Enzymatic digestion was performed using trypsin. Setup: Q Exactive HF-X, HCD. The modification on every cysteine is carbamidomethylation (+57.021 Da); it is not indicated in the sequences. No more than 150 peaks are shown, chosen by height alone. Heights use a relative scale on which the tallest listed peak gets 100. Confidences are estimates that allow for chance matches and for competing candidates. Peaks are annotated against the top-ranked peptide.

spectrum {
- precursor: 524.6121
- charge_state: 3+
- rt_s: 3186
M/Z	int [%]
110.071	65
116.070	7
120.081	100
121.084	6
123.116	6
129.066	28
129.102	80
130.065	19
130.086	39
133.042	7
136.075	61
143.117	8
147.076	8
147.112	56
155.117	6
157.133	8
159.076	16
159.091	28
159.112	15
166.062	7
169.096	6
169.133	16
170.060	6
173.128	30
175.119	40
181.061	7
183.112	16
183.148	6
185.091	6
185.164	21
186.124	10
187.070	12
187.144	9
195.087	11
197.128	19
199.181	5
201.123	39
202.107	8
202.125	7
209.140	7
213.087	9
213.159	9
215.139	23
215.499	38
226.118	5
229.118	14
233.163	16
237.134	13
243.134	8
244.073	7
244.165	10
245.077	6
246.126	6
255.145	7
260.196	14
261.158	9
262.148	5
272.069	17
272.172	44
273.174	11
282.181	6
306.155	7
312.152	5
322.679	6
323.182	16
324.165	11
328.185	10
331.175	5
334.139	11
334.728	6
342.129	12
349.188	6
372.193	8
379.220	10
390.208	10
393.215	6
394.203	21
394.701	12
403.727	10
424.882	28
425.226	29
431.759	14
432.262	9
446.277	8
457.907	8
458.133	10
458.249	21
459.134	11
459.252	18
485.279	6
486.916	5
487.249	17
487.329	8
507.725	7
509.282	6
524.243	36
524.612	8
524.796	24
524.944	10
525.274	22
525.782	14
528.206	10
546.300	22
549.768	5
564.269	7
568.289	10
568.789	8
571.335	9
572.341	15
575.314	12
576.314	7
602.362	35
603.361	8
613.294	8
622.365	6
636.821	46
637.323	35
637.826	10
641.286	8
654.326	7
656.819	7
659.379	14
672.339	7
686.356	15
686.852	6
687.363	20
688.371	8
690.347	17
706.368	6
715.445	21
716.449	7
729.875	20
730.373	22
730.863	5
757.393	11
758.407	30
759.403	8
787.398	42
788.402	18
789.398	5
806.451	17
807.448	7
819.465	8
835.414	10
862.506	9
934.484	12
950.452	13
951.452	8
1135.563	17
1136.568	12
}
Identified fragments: y1 at 147.112, y2 at 260.196, y3 at 446.277, y4 at 575.314, y5 at 690.347, y6 at 787.398, y6++ at 394.203, y7 at 950.452, y9 at 1135.563, y9++ at 568.289, y10++ at 636.821, y10+++ at 424.882, y11++ at 686.356, y11+++ at 457.907, y12++ at 729.875, y12+++ at 486.916, b2 at 201.123, b6 at 622.365, b7++ at 393.215, b11++ at 656.819, y1-H2O at 129.102, y1-NH3 at 130.086, y5-H2O at 672.339, b2-H2O at 183.112, b3-H2O at 282.181, a2 at 173.128, p+++ at 524.612, int. SVH-H2O at 306.155, int. HGK at 323.182, int. SVH at 324.165, int. PDE at 342.129, int. GKY at 349.188, int. PDEW at 528.206, imm(H) at 110.071, imm(Y) at 136.075, imm(W) at 159.091, b2 M+1 at 202.125, y6++ M+1 at 394.701, p+++ M+1 at 524.944, y9++ M+1 at 568.789, y4 M+1 at 576.314, y10++ M+1 at 637.323, y10++ M+2 at 637.826, y11++ M+1 at 686.852, y12++ M+1 at 730.373, y6 M+1 at 788.402, y7 M+1 at 951.452, y9 M+1 at 1136.568
First choice: ISVHGKYPDEWLK [0.99]
PTMs: none | Elemental formula: C74H110N18O20 | Theoretical neutral mass: 1570.8144 Da | Intensity explained: 41% | Measured neutral mass: 1570.814 Da